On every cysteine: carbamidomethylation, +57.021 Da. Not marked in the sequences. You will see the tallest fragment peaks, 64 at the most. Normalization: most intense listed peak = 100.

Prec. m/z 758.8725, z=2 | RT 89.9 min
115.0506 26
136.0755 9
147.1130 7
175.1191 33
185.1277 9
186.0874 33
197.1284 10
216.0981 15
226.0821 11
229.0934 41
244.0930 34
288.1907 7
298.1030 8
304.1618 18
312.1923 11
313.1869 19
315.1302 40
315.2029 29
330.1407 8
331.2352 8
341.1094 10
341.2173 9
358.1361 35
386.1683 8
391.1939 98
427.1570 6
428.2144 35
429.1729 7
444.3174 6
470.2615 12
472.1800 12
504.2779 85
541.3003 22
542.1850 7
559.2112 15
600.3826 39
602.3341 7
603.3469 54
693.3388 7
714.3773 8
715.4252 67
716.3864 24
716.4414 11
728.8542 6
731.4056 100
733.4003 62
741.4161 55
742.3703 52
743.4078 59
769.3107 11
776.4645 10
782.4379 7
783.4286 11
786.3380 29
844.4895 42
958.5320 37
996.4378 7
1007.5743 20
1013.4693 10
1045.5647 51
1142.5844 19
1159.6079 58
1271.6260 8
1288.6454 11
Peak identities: y1 +R (175.1191) | y2 +E (304.1618) | y3 +S (391.1939) | y4 +L (504.2779) | y5 +V (603.3469) | y6 +Q (731.4056) | y7 +I (844.4895) | y8 +N (958.5320) | y9 +S (1045.5647) | y10 +N (1159.6079) | y11 +E (1288.6454) | b1 +(+43.01)-A (115.0506) | b2 +N (229.0934) | b3 +E (358.1361) | b4 +N (472.1800) | b5 +S (559.2112) | b7 +NI (786.3380) | b9 +QV (1013.4693) | y6-NH3 (714.3773) | y10-NH3 (1142.5844) | y11-NH3 (1271.6260) | y12-NH3^2 (693.3388) | b3-NH3 (341.1094) | b5-NH3 (542.1850) | b7-NH3 (769.3107) | b9-NH3 (996.4378) | a3 (330.1407) | int(NE-CO) (216.0981) | int(NE-H2O) (226.0821) | int(NE) (244.0930) | int(IQV) (341.2173)
Putative peptide: (+43.01)-ANENSNIQVLSER
Est. probability: 99%
Monoisotopic mass: 1515.7277 Da; Backbone bonds with an ion: 12 of 12; Measured neutral mass: 1515.730 Da; Residues the ladder does not order: none

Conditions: This sample is of Homo sapiens origin. The proteins had been digested by trypsin. Peptide fragmentation: HCD.